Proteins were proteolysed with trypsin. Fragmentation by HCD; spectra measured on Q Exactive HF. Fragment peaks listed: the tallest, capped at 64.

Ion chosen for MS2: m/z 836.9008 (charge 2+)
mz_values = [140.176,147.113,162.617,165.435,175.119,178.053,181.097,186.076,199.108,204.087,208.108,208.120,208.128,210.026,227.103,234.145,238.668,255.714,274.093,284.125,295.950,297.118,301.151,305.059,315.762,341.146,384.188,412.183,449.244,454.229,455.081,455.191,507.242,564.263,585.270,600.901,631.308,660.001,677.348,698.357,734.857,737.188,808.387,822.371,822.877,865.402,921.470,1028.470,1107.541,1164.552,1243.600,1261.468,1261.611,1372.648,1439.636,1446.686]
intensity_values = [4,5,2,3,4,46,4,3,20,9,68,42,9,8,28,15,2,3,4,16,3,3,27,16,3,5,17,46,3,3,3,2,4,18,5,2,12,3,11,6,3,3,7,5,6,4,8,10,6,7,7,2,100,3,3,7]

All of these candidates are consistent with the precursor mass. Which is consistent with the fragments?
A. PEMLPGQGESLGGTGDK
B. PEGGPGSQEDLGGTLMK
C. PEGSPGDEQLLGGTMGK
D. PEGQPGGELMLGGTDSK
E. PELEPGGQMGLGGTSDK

Answer: D (PEGQPGGELMLGGTDSK). Tally of matched b and y ions: 3 for A, 5 for B, 4 for C, 17 for D and 8 for E.

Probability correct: 99%
Fragment annotation:
  147.113 y_1
  199.108 a_2
  227.103 b_2
  234.145 y_2
  284.125 b_3
  341.146 internal PGGE
  384.188 a_4
  412.183 b_4
  454.229 internal PGGEL
  507.242 y_5
  564.263 y_6
  585.270 internal PGGELM
  631.308 y_13++
  677.348 y_7
  808.387 y_8
  865.402 b_9
  921.470 y_9
  1107.541 y_11
  1164.552 y_12
  1243.600 y_13-H2O
  1261.611 y_13
  1372.648 y_14-NH3
  1439.636 b_15
  1446.686 y_15